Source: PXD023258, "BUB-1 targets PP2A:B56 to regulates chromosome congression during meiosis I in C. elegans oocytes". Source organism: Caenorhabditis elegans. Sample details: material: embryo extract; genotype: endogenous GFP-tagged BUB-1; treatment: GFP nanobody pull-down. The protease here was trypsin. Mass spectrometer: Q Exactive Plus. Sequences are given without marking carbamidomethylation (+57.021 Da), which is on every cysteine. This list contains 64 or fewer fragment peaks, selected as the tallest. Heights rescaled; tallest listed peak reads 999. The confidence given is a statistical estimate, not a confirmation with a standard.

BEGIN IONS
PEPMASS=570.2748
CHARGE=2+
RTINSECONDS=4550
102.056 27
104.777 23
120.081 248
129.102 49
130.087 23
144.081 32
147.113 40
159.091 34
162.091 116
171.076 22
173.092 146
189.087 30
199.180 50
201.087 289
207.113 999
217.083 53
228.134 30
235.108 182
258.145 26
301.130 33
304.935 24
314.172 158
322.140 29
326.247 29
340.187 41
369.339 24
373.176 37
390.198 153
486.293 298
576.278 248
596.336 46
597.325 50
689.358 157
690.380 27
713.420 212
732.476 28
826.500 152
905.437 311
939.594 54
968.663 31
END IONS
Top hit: SFSEIWNEK
Confidence in the match: secure
Runners-up: none close
PTMs: none
Elemental formula: C52H74N12O17
Calculated mass: 1138.5295 Da
Mass error: +4.9 ppm
Intensity explained: 59%
Bond coverage: 6 of 8
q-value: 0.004
Source protein: Mitotic checkpoint serine/threonine-protein kinase bub-1 (bub-1, Q21776)
Residues: 955-963
Observed mass: 1138.535 Da
Order not shown by the fragments: S1-F2, N7-E8
Matched peaks: E immonium 102.056, F immonium 120.081, y1-H2O 129.102, y1-NH3 130.087, y1 147.113, W immonium 159.091, int. SE-CO 189.087, a2 207.113, int. SE 217.083, b2 235.108, y2-H2O 258.145, int. WN 301.130, b3 322.140, y3-NH3 373.176, y3 390.198, y4 576.278, y5 689.358, y7 905.437